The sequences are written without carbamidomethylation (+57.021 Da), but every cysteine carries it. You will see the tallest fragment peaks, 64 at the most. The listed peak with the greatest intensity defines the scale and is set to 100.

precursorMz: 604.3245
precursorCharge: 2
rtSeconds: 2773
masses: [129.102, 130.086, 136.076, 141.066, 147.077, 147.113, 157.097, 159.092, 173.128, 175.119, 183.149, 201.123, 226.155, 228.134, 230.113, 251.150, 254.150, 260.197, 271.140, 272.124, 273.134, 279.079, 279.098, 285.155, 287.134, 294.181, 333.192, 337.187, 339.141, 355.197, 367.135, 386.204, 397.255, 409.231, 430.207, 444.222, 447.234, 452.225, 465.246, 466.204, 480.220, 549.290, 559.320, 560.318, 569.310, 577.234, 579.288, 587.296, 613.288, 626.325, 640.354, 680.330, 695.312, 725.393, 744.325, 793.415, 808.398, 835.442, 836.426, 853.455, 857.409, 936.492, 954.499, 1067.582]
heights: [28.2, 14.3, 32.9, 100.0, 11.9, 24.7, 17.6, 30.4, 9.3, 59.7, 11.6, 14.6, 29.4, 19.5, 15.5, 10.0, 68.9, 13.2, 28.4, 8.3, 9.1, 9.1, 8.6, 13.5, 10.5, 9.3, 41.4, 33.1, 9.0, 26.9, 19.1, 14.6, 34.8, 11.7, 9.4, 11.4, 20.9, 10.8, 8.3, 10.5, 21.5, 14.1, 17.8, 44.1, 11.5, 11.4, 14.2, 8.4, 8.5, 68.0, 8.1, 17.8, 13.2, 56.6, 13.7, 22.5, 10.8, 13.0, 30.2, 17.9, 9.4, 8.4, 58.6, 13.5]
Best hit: [Carbamyl]-PLTQVGGDHIK - almost certain, 99%
Elemental formula: C52H86N16O17
Theoretical neutral mass: 1206.6357 Da
Precursor error: -1.0 ppm
Cleavages seen: 9 of 10
Species: Homo sapiens
Explained peaks:
mz,ion
147.113,y1
260.197,y2
397.255,y3
285.155,y5++
626.325,y6
725.393,y7
853.455,y8
954.499,y9
1067.582,y10
141.066,b1
254.150,b2
355.197,b3
129.102,y1-H2O
130.086,y1-NH3
835.442,y8-H2O
836.426,y8-NH3
936.492,y9-H2O
337.187,b3-H2O
465.246,b4-H2O
226.155,a2
157.097,int(VG)
228.134,int(QV)
230.113,int(TQ)
251.150,int(HI)
367.135,int(GGDH)
386.204,int(TQVG)

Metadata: The sample under study is from Homo sapiens. The proteins underwent trypsin digestion. Frag. method: HCD.